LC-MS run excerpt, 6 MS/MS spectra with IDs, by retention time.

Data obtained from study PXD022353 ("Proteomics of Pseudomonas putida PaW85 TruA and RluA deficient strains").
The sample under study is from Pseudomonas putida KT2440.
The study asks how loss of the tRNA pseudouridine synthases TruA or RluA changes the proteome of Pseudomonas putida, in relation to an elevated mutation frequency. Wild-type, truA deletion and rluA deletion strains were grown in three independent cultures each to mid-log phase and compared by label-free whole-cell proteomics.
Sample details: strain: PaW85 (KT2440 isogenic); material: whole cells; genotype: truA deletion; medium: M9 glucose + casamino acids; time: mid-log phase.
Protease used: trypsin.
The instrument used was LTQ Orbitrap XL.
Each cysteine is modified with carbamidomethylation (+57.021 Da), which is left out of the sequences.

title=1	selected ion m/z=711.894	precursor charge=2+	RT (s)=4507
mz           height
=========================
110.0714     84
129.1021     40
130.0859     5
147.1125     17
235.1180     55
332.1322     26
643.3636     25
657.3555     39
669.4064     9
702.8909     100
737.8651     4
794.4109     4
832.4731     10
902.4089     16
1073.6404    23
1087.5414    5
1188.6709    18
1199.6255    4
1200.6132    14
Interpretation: HPDKIYPGQVLR
ID confidence: 0.90
Modifications: none
Precursor neutral mass: 1421.773 Da
Ions assigned: {"110.0714": "Imm-H", "235.1180": "b2", "332.1322": "b3-H2O", "643.3636": "y11++", "669.4064": "y6", "702.8909": "precursor-H2O++", "832.4731": "y7", "1073.6404": "y9", "1188.6709": "y10"}

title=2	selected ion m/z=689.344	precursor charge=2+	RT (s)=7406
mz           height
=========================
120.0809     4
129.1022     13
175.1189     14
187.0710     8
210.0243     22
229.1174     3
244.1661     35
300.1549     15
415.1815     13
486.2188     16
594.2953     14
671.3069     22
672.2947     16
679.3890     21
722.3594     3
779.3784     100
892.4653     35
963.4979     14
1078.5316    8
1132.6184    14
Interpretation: ADLDALGQSGQFR
ID confidence: 0.99
Modifications: none
Precursor neutral mass: 1376.673 Da
Ions assigned: {"120.0809": "Imm-F", "175.1189": "y1", "187.0710": "b2", "229.1174": "int(DL)", "300.1549": "b3", "415.1815": "b4", "486.2188": "b5", "594.2953": "y5", "722.3594": "y6", "779.3784": "y7", "892.4653": "y8", "963.4979": "y9", "1078.5316": "y10"}

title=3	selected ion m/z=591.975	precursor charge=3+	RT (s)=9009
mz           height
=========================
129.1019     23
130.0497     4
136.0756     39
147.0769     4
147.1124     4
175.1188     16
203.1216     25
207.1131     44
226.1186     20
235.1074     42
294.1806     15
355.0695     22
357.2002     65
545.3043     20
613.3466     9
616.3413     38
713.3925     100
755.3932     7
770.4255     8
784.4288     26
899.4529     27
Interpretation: AYVGLGSNLDAPAEQLR
ID confidence: 0.90
Modifications: none
Precursor neutral mass: 1772.903 Da
Ions assigned: {"136.0756": "Imm-Y", "175.1188": "y1", "207.1131": "a2", "235.1074": "b2", "357.2002": "y6++", "545.3043": "y4", "616.3413": "y5", "713.3925": "y6", "784.4288": "y7", "899.4529": "y8"}

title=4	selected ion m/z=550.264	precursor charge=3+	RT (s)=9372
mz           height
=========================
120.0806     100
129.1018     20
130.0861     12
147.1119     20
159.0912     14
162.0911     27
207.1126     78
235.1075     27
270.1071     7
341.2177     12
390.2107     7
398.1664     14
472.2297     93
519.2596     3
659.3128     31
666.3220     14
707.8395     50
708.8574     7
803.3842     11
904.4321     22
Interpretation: FSPGDQITHFEGWK
ID confidence: 0.99
Modifications: none
Precursor neutral mass: 1647.770 Da
Ions assigned: {"120.0806": "Imm-F", "129.1018": "y1-H2O", "130.0861": "y1-NH3", "147.1119": "y1", "159.0912": "Imm-W", "207.1126": "a2", "235.1075": "b2", "270.1071": "int(PGD)", "390.2107": "y3", "398.1664": "int(PGDQ)", "472.2297": "y12+++", "519.2596": "y4", "659.3128": "y11++", "666.3220": "y5", "707.8395": "y12++", "803.3842": "y6", "904.4321": "y7"}

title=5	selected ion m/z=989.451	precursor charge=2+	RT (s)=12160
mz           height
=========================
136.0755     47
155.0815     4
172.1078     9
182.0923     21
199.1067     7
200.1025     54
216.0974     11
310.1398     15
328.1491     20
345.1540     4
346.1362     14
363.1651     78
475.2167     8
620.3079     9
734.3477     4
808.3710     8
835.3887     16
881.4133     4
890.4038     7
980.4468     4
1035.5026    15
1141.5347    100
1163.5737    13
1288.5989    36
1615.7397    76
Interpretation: QAYPTEFPYFNGMGLDK
ID confidence: 0.90
Modifications: none
Precursor neutral mass: 1976.887 Da
Ions assigned: {"136.0755": "Imm-Y", "172.1078": "a2", "182.0923": "b2-H2O", "199.1067": "int(PT)", "200.1025": "b2", "310.1398": "int(PTE-H2O)", "328.1491": "int(PTE)", "345.1540": "b3-H2O", "346.1362": "b3-NH3", "363.1651": "b3", "475.2167": "int(PTEF)", "620.3079": "y6", "734.3477": "y7", "808.3710": "y14++", "881.4133": "y8", "980.4468": "precursor-H2O++", "1141.5347": "y10", "1288.5989": "y11", "1615.7397": "y14"}

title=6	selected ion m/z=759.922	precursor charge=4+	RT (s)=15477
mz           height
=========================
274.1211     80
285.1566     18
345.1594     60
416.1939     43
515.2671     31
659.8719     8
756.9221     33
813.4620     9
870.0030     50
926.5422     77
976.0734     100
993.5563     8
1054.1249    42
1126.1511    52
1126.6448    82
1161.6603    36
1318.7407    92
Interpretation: AAMAAVAEAGSGVVLLLGHPLDGDVLLAHIR
ID confidence: 0.90
Modifications: none
Precursor neutral mass: 3035.659 Da
Ions assigned: {"274.1211": "b3", "345.1594": "b4", "416.1939": "b5", "515.2671": "b6", "659.8719": "y12++", "756.9221": "y14++", "813.4620": "y15++", "870.0030": "y16++", "926.5422": "y17++", "976.0734": "y18++", "1054.1249": "y20++", "1126.1511": "y22++", "1126.6448": "y22++ 13C", "1161.6603": "y23++", "1318.7407": "y12"}